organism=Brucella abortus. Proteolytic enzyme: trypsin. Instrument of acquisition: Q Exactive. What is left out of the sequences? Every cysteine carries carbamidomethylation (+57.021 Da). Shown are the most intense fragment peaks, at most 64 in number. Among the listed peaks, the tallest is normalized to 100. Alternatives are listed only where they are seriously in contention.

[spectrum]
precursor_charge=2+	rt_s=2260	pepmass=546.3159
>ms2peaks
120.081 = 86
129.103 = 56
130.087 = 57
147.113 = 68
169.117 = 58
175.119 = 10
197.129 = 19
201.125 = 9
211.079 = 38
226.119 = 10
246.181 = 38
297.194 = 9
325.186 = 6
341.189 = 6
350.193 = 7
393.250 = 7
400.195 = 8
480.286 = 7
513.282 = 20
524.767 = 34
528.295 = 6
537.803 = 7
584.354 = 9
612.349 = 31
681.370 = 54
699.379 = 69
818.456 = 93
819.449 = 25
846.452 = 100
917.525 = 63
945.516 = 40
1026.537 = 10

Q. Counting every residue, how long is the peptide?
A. A total of 9 residues.

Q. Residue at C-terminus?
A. K, lysine.

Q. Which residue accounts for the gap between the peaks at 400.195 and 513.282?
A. Difference 113.087, in line with leucine or isoleucine (L/I) (residue mass 113.084).

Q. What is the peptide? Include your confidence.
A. RNEIVSFVK [99%]

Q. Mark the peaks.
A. {"immonium F": 120.081, "y1-H2O+": 129.103, "y1-NH3+": 130.087, "y1+": 147.113, "y2+": 246.181, "b6-H2O++": 341.189, "b6++": 350.193, "y3+": 393.250, "b3+": 400.195, "y4+": 480.286, "b4+": 513.282, "p-NH3++": 537.803, "a5+": 584.354, "b5+": 612.349, "b6-H2O+": 681.370, "b6+": 699.379, "a7+": 818.456, "b7+": 846.452, "a8+": 917.525, "b8+": 945.516}

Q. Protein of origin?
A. Methionine--tRNA ligase (metG, Q57DD3), residues 192 to 200.